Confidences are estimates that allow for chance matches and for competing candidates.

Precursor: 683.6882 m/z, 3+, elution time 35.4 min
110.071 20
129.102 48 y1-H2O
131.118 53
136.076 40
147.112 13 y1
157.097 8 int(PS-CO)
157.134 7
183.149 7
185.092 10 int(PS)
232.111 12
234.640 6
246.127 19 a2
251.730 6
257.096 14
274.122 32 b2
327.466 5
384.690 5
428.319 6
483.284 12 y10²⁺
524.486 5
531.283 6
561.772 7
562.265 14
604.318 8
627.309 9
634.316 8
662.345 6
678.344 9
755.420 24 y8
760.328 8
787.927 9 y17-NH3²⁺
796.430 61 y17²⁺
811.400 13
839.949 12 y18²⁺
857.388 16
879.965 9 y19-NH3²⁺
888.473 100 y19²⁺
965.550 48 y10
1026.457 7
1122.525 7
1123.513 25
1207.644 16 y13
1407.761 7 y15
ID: LC[+57.0215]PSPSSLGGQPLGGPGSRPK
Reliability: fairly high
Chemical formula: C87H145N27O28S
Theoretical neutral mass: 2048.0473 Da
Backbone bonds with an ion: 8 of 20
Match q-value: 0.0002
Neutral mass: 2048.043 Da
Stretches of unproven order: L1-C2, P5-S6, S7-L8, G9-Q11, P12-L13, G14-P20

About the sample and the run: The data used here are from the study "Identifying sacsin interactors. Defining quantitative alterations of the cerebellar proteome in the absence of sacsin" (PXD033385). Species listed for the study: Homo sapiens and Mus musculus. Sample conditions: strain: C57BL/6; material: cerebellum; genotype: Sacs knockout; extract: whole tissue lysate (8 M urea); method: Orbitrap Exploris 480. Protease for the digest: trypsin. Fragmentation by HCD.